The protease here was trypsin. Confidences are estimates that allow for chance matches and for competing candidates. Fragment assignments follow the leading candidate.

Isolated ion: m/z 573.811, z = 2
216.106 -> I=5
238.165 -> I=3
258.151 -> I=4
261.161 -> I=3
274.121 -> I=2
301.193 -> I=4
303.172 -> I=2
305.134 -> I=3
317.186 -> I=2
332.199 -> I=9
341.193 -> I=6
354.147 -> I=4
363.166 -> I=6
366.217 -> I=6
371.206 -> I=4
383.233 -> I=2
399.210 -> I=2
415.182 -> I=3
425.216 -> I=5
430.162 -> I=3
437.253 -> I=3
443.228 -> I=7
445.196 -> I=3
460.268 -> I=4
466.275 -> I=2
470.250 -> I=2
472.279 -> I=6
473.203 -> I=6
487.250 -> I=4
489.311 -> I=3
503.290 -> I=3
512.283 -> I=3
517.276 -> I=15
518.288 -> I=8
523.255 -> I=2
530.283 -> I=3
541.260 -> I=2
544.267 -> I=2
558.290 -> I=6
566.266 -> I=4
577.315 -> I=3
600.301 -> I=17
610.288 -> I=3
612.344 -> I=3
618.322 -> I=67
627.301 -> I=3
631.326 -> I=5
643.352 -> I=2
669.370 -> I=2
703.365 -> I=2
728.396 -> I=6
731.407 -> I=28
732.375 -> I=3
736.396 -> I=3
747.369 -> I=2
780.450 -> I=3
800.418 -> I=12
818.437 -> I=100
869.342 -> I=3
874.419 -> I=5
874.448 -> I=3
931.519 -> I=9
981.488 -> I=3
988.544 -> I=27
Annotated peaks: 261.161 = y2; 332.199 = y3; 517.276 = y5; 618.322 = y6; 731.407 = y7; 818.437 = y8; 931.519 = y9; 988.544 = y10; 443.228 = y4-17; 800.418 = y8-18; 612.344 = b7-18
Best match: SAGLSLTGQANK, probability 0.99
Modified residues: none; Molecular formula: C47H83N15O18; Explained intensity: 58%; Bond coverage: 8 of 11; Residues the ladder does not order: S1-A2, G8-Q9, N11-K12